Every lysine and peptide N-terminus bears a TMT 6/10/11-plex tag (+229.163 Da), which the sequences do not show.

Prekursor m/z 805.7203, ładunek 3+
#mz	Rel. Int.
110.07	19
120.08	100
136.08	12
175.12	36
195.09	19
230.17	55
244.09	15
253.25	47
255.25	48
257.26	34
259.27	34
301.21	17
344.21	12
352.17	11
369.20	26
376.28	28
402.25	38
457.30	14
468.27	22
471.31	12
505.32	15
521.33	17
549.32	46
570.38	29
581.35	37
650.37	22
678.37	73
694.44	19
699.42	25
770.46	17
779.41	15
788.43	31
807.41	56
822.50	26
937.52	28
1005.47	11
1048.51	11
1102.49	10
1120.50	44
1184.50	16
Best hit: ATFEEM[+15.9949]DDFFDQIIVGHR
Chance of being right: 99%
Next best: n/a
Modified residues: oxidation on M6; Molecular formula: C105[13C]4H160N25[15N]O34S; Calculated monoisotopic mass: 2414.1416 Da; Precursor mass error: -1.0 ppm; Cleavages seen: 13 of 17; Protein: Cytochrome P450 71A1 (KIW84_053466, A0A9D4WSV0); Species: Pisum sativum
Ions assigned: Imm-H at 110.07 | Imm-F at 120.08 | y1 at 175.12 | int GH at 195.09 | tag ion at 230.17 | int DQ at 244.09 | b1 at 301.21 | y3-NH3 at 352.17 | y3 at 369.20 | b2 at 402.25 | y4 at 468.27 | a3 at 521.33 | b3 at 549.32 | y5 at 581.35 | a4 at 650.37 | b4 at 678.37 | y6 at 694.44 | a5 at 779.41 | b5 at 807.41 | y7 at 822.50 | y8 at 937.52 | b7-CH4SO at 1005.47 | b8-CH4SO at 1120.50 | b8 at 1184.50

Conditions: The sample derives from Lathyrus oleraceus subsp. oleraceus. Sample conditions: material: seed protein isolate. Proteins were subjected to digestion with trypsin. The mass spectrometer was Q Exactive.